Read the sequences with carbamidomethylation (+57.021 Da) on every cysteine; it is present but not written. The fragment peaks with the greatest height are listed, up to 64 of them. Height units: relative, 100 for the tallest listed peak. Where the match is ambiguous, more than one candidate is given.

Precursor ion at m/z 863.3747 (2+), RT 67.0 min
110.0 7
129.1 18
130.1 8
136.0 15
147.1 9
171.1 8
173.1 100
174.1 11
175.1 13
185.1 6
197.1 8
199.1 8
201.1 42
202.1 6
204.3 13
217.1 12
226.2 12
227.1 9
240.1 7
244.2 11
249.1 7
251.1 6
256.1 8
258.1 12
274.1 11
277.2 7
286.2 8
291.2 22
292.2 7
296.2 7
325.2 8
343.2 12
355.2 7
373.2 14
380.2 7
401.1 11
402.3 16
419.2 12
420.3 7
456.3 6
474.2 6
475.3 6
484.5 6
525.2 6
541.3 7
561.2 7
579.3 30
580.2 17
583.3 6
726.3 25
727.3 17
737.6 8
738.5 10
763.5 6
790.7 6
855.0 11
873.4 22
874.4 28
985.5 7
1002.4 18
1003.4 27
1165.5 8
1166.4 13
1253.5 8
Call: SLGDTSYEFFCQSGK 0.99
Chemical formula: C75H108N18O27S; Calculated monoisotopic mass: 1724.7352 Da; Matched intensity: 54%; Backbone bonds with an ion: 13 of 14
Matched peaks: y1-H2O (129.1); immonium Y (136.0); y1 (147.1); a2 (173.1); b2 (201.1); y2 (204.3); b3-H2O (240.1); b3 (258.1); y3-NH3 (274.1); y3 (291.2); b4-H2O (355.2); b4 (373.2); y4-H2O (401.1); y4-NH3 (402.3); y4 (419.2); b5-H2O (456.3); b5 (474.2); y5 (579.3); y9++ (583.3); y6 (726.3); y13++ (763.5); y7 (873.4); y8-NH3 (985.5); y8 (1002.4); y9 (1165.5)

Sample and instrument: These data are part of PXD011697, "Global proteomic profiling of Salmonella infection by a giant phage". Conditions of this sample: organism: Salmonella enterica serovar Typhimurium; material: cells; medium: M9CA medium with glucose. The peptides result from digestion with trypsin. MS instrument: Orbitrap Fusion Lumos. Low-resolution MS/MS; allow 0.5 m/z on fragment masses.